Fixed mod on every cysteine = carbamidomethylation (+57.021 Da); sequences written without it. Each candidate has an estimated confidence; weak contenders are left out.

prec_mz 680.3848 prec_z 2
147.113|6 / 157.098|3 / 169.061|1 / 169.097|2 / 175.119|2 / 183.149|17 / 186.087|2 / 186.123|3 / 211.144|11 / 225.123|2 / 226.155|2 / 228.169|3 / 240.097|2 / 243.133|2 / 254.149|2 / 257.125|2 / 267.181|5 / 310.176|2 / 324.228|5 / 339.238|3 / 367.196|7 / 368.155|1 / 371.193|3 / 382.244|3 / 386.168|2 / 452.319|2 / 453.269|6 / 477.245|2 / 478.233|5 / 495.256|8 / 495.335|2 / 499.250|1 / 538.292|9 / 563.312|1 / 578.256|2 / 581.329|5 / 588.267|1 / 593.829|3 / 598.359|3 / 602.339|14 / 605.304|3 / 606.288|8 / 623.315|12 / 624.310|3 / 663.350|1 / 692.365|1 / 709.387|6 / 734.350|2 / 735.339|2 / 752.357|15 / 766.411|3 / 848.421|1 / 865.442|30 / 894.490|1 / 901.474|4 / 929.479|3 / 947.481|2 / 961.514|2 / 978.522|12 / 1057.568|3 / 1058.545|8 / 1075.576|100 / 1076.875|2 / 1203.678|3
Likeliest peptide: GVKPILEQQGYK (confidence 0.99)
Monoisotopic mass: 1358.7558 Da
Mass error: -0.6 ppm
Intensity explained: 87%
Bond coverage: 10 of 11
Neutral mass: 1358.755 Da
Labelled peaks: y9 = 1075.576, y7 = 865.442, int PI-CO = 183.149, y6 = 752.357, y10++ = 602.339, y8 = 978.522, y5 = 623.315, int PI = 211.144, y9++ = 538.292, y4 = 495.256, y5-NH3 = 606.288, y9-NH3 = 1058.545, y3 = 367.196, y1 = 147.113, int PILE = 453.269, int PILEQQ = 709.387, y4-NH3 = 478.233, int PILEQ = 581.329, int PIL = 324.228, b3-H2O = 267.181, y10 = 1203.678, y10-NH3++ = 593.829, b2 = 157.098, int VK = 228.169, int KPI = 339.238, y9-H2O = 1057.568, b4 = 382.244, int LEQ = 371.193, y2 = 310.176, y6-H2O = 734.350, int QG = 186.087, y4-H2O = 477.245, int LE = 243.133, int QQ = 257.125, int EQQ = 386.168, int LE-H2O = 225.123, int KP = 226.155, y7-NH3 = 848.421, int EQQ-H2O = 368.155, int LEQQ = 499.250

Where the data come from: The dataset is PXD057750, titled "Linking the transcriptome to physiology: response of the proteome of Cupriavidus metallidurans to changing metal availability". Sample source (organism): Cupriavidus metallidurans CH34. Experimental condition: medium: Tris-buffered mineral salt medium with sodium gluconate. Cleaved with trypsin. Run on Orbitrap Exploris 480, fragmented with HCD.